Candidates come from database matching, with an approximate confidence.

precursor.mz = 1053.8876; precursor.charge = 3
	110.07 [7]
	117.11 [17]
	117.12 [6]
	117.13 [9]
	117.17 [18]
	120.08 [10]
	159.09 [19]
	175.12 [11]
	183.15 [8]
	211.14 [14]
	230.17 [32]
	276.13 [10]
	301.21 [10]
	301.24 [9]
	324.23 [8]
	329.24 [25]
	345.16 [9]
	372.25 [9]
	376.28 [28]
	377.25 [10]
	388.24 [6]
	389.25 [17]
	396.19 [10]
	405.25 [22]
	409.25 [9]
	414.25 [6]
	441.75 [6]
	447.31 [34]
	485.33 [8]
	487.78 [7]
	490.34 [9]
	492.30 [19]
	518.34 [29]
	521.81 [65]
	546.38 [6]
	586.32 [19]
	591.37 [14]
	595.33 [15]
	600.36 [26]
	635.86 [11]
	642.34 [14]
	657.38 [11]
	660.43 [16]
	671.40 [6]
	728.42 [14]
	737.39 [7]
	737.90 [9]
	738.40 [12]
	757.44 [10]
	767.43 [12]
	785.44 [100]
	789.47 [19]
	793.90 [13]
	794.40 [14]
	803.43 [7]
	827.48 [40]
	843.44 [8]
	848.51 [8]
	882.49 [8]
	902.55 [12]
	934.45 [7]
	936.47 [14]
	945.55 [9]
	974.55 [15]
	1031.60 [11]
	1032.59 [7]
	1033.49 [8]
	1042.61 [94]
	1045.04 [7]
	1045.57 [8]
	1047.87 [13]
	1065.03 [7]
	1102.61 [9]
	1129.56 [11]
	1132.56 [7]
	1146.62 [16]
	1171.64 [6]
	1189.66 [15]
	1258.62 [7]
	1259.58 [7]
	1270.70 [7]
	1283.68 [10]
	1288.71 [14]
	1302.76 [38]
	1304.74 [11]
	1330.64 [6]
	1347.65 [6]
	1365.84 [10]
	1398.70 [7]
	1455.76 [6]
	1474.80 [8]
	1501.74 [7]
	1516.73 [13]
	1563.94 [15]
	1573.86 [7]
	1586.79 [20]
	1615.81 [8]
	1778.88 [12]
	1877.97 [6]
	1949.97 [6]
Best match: (tmt)-AALDAGVFQSVWVSTDHDEIENVAK(tmt) [0.99]
Modified residues: a TMT 6/10/11-plex tag on the N-terminus and a TMT 6/10/11-plex tag on K25
Molecular formula: C135[13C]8H221N33[15N]2O45
Calculated monoisotopic mass: 3158.6290 Da
Intensity explained: 35%
Bonds covered: 22 of 24
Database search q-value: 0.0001
Taxon: Rattus norvegicus
Precursor neutral mass: 3158.641 Da
Order taken from the database: S10-V11, S14-T15
Explained peaks:
y1 +K(tmt) 376.28
y2 +A 447.31
y3 +V 546.38
y4 +N 660.43
y5 +E 789.47
y6 +I 902.55
y7 +E 1031.60
y8 +D 1146.62
y9 +H 1283.68
y9++ 642.34
y10 +D 1398.70
y12 +ST 1586.79
y12++ 793.90
y13++ +V 843.44
y14++ +W 936.47
b1 +(tmt)-A 301.21
b2 +A 372.25
b3 +L 485.33
b4 +D 600.36
b5 +A 671.40
b6 +G 728.42
b7 +V 827.48
b8 +F 974.55
b9 +Q 1102.61
b11 +SV 1288.71
b12 +W 1474.80
b13 +V 1573.86
b18++ 1065.03
b19++ +E 1129.56
b10-H2O 1171.64
b11-H2O 1270.70
immonium H 110.07
immonium F 120.08
immonium W 159.09
whole tag 230.17
y12++ isotope 794.40

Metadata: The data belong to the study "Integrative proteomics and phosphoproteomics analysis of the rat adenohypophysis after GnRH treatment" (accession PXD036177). Material from Rattus norvegicus was analysed. Sample conditions: material: adenohypophysis; multiplexed conditions: negative control and GnRH (gonadorelin) treated. For digestion, trypsin was used. MS2 spectra: HCD, acquired on Q Exactive HF.